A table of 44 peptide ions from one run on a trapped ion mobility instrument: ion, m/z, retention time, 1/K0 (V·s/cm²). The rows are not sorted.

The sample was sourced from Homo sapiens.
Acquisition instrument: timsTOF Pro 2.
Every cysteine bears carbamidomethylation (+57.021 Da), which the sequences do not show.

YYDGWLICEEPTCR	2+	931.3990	74.9	1.144
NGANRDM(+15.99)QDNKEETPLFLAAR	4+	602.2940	57.4	0.876
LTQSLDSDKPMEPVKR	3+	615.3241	38.5	0.904
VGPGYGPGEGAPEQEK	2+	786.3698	38.6	1.030
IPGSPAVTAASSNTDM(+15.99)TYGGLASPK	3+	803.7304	61.5	1.064
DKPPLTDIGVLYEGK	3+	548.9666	72.0	0.892
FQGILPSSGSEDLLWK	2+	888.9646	87.3	1.126
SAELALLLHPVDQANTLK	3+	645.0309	78.8	0.944
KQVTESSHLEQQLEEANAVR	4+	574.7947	50.6	0.877
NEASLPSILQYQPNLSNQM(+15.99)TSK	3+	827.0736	79.7	0.972
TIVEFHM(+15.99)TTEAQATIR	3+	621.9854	106.9	0.894
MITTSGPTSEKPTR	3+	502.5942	30.5	0.848
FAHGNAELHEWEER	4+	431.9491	41.3	0.799
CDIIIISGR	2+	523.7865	60.5	0.878
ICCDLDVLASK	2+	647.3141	61.9	0.988
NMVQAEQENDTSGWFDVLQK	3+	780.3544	83.8	1.010
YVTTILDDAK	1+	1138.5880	58.1	1.421
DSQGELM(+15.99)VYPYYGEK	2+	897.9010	64.5	1.107
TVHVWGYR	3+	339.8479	46.6	0.721
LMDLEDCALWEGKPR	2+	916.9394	72.4	1.153
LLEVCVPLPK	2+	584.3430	77.4	0.905
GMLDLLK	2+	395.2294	73.8	0.782
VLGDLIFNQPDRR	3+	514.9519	65.9	0.818
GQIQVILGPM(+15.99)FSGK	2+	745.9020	72.6	1.049
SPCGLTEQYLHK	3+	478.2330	47.4	0.790
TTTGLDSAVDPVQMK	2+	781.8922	60.9	1.061
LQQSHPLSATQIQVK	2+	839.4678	45.3	1.118
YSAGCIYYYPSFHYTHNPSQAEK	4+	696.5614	60.1	0.962
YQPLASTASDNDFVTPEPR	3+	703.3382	65.7	0.948
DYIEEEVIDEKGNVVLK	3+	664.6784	72.4	0.952
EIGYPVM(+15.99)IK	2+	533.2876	58.3	0.898
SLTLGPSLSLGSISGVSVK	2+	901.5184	88.0	1.160
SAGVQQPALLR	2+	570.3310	50.4	0.905
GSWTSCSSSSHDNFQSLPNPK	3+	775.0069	53.1	0.968
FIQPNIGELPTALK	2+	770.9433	81.2	1.086
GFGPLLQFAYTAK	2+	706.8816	86.9	1.009
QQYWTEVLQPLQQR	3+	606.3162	81.9	0.887
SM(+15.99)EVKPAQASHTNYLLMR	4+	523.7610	47.1	0.924
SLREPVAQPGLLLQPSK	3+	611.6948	63.8	0.949
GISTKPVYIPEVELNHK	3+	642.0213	60.6	0.965
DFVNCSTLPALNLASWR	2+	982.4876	96.8	1.159
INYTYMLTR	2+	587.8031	63.2	0.935
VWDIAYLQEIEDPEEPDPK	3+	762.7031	91.7	0.959
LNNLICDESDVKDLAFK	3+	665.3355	73.6	0.918